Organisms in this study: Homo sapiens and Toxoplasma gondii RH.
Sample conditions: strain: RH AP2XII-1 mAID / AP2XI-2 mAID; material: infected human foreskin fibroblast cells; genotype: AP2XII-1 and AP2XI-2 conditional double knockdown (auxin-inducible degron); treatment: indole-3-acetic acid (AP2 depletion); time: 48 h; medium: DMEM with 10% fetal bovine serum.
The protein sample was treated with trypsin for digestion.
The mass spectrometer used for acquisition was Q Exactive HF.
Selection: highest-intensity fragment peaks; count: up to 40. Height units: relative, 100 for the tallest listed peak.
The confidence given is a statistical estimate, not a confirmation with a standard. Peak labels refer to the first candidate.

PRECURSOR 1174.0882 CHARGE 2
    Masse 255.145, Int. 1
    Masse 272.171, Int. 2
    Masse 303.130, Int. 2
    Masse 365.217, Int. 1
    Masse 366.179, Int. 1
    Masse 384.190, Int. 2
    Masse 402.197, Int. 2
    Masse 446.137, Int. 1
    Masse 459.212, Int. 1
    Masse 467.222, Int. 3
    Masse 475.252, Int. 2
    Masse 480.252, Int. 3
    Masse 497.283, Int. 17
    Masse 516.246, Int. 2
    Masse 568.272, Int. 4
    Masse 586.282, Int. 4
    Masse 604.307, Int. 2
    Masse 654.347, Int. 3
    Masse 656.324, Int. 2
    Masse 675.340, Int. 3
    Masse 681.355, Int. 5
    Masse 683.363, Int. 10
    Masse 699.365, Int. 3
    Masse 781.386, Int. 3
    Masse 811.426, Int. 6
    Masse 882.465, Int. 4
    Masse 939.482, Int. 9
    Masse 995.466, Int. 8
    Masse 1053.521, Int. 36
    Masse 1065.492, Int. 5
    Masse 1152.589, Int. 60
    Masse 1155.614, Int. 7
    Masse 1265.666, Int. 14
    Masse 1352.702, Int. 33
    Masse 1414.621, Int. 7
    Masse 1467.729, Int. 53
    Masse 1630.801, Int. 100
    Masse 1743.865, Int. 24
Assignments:
255.145 y2-NH3
272.171 y2
303.130 b4
384.190 b5-H2O
402.197 b5
480.252 y4-NH3
497.283 y4
586.282 b7-H2O
683.363 y5
699.365 b8-H2O
811.426 y6
882.465 y7
939.482 y8
995.466 b10
1053.521 y9
1152.589 y10
1265.666 y11
1352.702 y12
1467.729 y13
1630.801 y14
1743.865 y15
Match: TSGGVTTLYDSIVNGAQWPQPR
How sure: firm, 99%
Competing matches: nothing close
Elemental formula: C103H159N29O34; Theoretical neutral mass: 2346.1604 Da; Explained intensity: 88%; Bonds covered: 15 of 21; Residues the ladder does not order: T1-G4, P19-Q20, P21-R22